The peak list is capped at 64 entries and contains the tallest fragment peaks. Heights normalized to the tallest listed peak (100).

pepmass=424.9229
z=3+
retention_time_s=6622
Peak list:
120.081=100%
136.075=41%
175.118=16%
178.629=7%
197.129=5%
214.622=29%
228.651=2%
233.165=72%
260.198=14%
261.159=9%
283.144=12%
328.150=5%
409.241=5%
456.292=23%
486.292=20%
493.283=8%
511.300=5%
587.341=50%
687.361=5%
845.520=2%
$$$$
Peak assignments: 175.118: y1 +R; 456.292: y4 +PAL; 228.651: y4++; 845.520: y7 +YLL; 214.622: b3++ +RRD; 409.241: b6++ +YLL; 493.283: b8++ +PA; 687.361: b5-NH3; 136.075: Y immonium
Best match: RRDYLLPALR
Match probability: 90%
Elemental formula: C57H97N19O14 | Error: +0.5 ppm | Matched intensity: 30% | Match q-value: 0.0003 | Source protein: Aminotransferase (PP_4692, Q88DX6) | Residues: 297-306 | Protein's organism: Pseudomonas putida | Precursor neutral mass: 1271.747 Da

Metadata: The sample was obtained from Pseudomonas putida KT2440. Protein digestion was performed with trypsin. Instrument = LTQ Orbitrap XL.